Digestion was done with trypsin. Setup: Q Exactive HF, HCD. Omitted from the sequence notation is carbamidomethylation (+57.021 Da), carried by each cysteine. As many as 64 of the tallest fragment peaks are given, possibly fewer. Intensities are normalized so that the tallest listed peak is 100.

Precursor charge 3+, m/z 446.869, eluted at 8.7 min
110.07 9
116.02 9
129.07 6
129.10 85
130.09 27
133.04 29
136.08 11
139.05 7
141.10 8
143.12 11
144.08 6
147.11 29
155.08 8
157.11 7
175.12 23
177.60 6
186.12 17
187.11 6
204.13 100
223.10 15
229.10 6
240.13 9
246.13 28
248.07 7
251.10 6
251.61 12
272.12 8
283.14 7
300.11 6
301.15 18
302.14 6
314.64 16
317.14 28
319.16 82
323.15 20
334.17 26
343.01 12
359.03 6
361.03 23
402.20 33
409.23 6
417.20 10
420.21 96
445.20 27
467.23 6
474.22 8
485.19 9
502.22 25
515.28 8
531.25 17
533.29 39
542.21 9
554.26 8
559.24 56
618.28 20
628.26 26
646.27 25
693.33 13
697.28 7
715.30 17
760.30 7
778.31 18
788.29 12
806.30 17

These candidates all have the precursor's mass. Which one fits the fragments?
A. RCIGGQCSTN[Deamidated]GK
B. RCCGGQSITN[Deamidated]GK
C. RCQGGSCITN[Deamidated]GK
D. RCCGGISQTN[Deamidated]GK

Which one? C, RCQGGSCITN[Deamidated]GK.

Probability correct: 0.99
Fragment matches: 129.10: y1-H2O; 130.09: y1-NH3; 133.04: Imm-C(cam); 147.11: y1; 186.12: y2-H2O; 187.11: y2-NH3; 204.13: y2; 223.10: b3++; 248.07: internal SC; 251.61: b4++; 300.11: b2-NH3; 301.15: y3-H2O; 302.14: y3-NH3; 314.64: b6-H2O++; 317.14: b2; 319.16: y3; 402.20: y4-H2O; 417.20: a3; 420.21: y4; 445.20: b3; 474.22: a4; 485.19: b4-NH3; 502.22: b4; 515.28: y5-H2O; 531.25: a5; 533.29: y5; 542.21: b5-NH3; 559.24: b5; 618.28: a6; 628.26: b6-H2O; 646.27: b6; 693.33: y6; 778.31: a7; 788.29: b7-H2O; 806.30: b7